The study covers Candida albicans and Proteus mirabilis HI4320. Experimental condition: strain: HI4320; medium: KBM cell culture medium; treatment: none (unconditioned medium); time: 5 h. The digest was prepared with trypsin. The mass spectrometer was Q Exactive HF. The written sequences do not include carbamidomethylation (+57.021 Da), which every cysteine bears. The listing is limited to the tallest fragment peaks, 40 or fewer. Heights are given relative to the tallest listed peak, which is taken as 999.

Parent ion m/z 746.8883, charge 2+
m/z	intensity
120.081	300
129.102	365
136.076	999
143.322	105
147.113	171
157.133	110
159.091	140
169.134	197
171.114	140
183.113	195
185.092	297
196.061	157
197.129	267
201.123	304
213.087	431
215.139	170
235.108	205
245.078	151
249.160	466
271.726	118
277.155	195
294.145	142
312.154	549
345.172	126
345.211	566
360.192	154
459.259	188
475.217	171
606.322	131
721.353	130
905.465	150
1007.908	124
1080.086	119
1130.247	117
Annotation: 147.113 (y1 +K); 345.211 (y3 +PT); 459.259 (y4 +N); 606.322 (y5 +F); 721.353 (y6 +D); 905.465 (y8 +AL); 213.087 (b2 +DP); 312.154 (b3 +V); 475.217 (b4 +Y); 129.102 (y1-18); 294.145 (b3-18); 185.092 (a2); 169.134 (PV-28 internal); 197.129 (PV internal); 249.160 (YL-28 internal); 277.155 (YL internal); 360.192 (PVY internal); 120.081 (Imm-F); 136.076 (Imm-Y)
Leading candidate: DPVYLALDFNPTK
Chance of being right: 0.99
Modifications: none
Chemical formula: C70H105N15O21
Calculated mass: 1491.7609 Da
Error: +0.7 ppm
Explained intensity: 72%
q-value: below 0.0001
From protein: Peptidase B (pepB, B4EZU1)
Residues: 171-183
Neutral mass: 1491.762 Da
Order taken from the database: D1-P2, A6-L7, P11-T12